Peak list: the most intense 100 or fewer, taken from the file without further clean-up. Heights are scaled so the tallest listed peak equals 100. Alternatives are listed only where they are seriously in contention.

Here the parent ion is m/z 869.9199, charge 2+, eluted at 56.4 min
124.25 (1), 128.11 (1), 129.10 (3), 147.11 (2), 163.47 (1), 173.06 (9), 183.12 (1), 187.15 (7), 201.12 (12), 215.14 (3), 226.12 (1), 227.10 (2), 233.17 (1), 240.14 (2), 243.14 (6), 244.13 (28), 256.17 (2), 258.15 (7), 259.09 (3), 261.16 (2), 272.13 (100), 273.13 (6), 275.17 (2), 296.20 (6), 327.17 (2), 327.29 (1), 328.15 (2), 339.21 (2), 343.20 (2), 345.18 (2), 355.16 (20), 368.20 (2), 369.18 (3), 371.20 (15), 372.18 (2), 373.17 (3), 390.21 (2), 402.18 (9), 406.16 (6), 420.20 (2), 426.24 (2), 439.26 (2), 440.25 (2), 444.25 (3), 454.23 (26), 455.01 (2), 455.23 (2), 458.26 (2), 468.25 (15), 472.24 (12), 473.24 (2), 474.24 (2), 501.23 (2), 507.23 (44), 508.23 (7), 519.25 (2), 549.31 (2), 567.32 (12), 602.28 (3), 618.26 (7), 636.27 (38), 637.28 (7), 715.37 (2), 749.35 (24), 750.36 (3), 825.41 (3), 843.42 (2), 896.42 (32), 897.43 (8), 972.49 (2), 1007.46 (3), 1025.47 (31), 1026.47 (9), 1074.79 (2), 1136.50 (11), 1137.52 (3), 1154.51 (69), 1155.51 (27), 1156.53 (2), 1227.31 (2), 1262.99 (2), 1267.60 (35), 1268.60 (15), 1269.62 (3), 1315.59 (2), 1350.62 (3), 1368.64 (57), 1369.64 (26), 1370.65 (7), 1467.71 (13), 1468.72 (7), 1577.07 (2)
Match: DGVVTIEEFLEAC[Carbamidomethyl]Q[Deamidated]K (0.99)
Mods: carbamidomethylation on C13 and deamidation on Q14
Backbone bonds with an ion: 11 of 14
Species: Homo sapiens
Measured neutral mass: 1737.825 Da
Assignments:
mz,ion
129.10,y1-18
147.11,y1
173.06,b2
183.12,int VT-18
187.15,int TI-28
201.12,int VT
215.14,int TI
233.17,int FL-28
243.14,int IE
244.13,a3
256.17,int GVV
258.15,y2-18
259.09,int EE
261.16,int FL
272.13,b3
273.13,b3 iso1
343.20,a4
371.20,b4
372.18,int IEE
390.21,int EFL
406.16,int EEF
444.25,a5
454.23,b5-18
472.24,b5
507.23,y4
508.23,y4 iso1
567.32,b6-18
618.26,y5-18
636.27,y5
637.28,y5 iso1
749.35,y6
750.36,y6 iso1
825.41,b8-18
843.42,b8
896.42,y7
897.43,y7 iso1
1007.46,y8-18
1025.47,y8
1026.47,y8 iso1
1136.50,y9-18
1154.51,y9
1155.51,y9 iso1
1267.60,y10
1268.60,y10 iso1
1368.64,y11
1369.64,y11 iso1
1370.65,y11 iso2
1467.71,y12

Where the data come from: The sample was sourced from Homo sapiens. The experiment used HCD for fragmentation.